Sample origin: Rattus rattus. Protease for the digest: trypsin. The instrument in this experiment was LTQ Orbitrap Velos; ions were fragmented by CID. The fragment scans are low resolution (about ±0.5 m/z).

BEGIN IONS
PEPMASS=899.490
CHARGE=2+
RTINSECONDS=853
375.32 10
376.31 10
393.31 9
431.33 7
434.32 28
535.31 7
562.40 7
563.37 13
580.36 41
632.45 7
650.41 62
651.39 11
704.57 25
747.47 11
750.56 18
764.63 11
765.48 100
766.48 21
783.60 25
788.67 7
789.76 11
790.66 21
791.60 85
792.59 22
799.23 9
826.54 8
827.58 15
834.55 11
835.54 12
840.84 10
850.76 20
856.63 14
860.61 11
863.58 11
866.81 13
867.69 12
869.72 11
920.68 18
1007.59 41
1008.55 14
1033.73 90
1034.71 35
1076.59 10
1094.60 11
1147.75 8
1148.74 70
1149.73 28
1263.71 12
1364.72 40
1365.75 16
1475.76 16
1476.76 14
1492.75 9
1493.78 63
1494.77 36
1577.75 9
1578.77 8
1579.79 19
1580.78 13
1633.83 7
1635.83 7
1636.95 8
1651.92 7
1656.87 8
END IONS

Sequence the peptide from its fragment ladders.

The precursor sits at m/z 899.490 with charge 2+, so the neutral mass is 1796.965 Da.

y-ion ladder, read starting at the C-terminus, from H2O plus a proton (19.018):
y ion 704.57: +685.55 = a gap (residues unknown)
y ion 791.60: +87.03 = S
y ion 920.68: +129.08 = E
y ion 1033.73: +113.05 = L/I
y ion 1148.74: +115.01 = D
y ion 1263.71: +114.97 = D
y ion 1364.72: +101.01 = T
The last y ion falls 433.25 short of MH+, which corresponds to E with the terminal +304.21

b ions, from the N-terminus, starting at a proton (1.007):
b1 434.32: +433.31 = E with the terminal +304.21
b2 535.31: +100.99 = T
b3 650.41: +115.10 = D
b4 765.48: +115.07 = D
b6 1007.59: +242.11 = perhaps E + L/I, or N + Q (order unknown)
b7 1094.60: +87.01 = S
How far from the last b ion to MH+ minus water? 685.36 = a gap (residues unknown)

Sequence with mass gaps: [iTRAQ8plex]-ETDDLES<gap 685.55>. Any L could be I.

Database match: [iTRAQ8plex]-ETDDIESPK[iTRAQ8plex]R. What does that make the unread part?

685.55: PK[iTRAQ8plex]R, 685.454 by calculation
Calculated mass 1796.973 Da; observed 1796.965 Da.

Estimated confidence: confident
Ion assignments:
b1 434.32
b2 535.31
b3-H2O 632.45
b3 650.41
b3 M+1 651.39
y3 704.57
b4-H2O 747.47
b4 765.48
b4 M+1 766.48
y4 791.60
y4 M+1 792.59
b5-H2O 860.61
y5 920.68
b6 1007.59
b6 M+1 1008.55
y6 1033.73
y6 M+1 1034.71
b7-H2O 1076.59
b7 1094.60
y7 1148.74
y7 M+1 1149.73
y8 1263.71
y9 1364.72
y9 M+1 1365.75